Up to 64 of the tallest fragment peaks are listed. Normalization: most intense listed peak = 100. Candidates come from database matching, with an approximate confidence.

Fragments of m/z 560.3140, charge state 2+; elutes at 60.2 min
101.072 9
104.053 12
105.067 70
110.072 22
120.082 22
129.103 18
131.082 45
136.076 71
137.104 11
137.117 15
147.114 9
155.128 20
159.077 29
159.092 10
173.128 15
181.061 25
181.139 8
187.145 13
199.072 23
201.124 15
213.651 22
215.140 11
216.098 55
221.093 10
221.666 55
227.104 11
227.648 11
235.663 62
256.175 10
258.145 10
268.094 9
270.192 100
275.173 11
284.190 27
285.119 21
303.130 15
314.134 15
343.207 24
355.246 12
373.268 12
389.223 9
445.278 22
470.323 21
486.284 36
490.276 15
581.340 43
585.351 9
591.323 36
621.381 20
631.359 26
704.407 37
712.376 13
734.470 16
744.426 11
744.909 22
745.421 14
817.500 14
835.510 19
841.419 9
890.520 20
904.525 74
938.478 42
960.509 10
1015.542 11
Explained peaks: y1 +K(+8.01) (155.128), y2 +T (256.175), y3 +S (343.207), y4 +F (490.276), y5 +T (591.323), y6 +L (704.407), y7 +L (817.500), y8 +S (904.525), b2 +SQ (216.098), b3 +S (303.130), y1-H2O (137.117), b2-NH3 (199.072), b3-H2O (285.119), imm. Q (101.072), imm. F (120.082)
Match: SQSLLTFSTK(+8.01)
Match confidence: secure, 99%
Modifications: a heavy SILAC label on K10
Chemical formula: C43[13C]6H82N10[15N]2O17
Calculated monoisotopic mass: 1118.6063 Da
Precursor error: +6.4 ppm
Explained intensity: 26%
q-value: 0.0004
Protein: WD repeat-containing protein 75 (WDR75, Q8IWA0)
Protein positions: 662-671
Taxon: Homo sapiens

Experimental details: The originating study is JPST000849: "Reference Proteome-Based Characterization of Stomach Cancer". The sample originates from Homo sapiens. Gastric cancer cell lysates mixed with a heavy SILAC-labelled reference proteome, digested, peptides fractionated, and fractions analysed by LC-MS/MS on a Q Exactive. Experimental condition: strain: SNU-16; material: cells; health: stomach cancer; fraction: fraction 6. Enzyme used for proteolysis: trypsin. The instrument was Q Exactive, and the fragmentation method was HCD.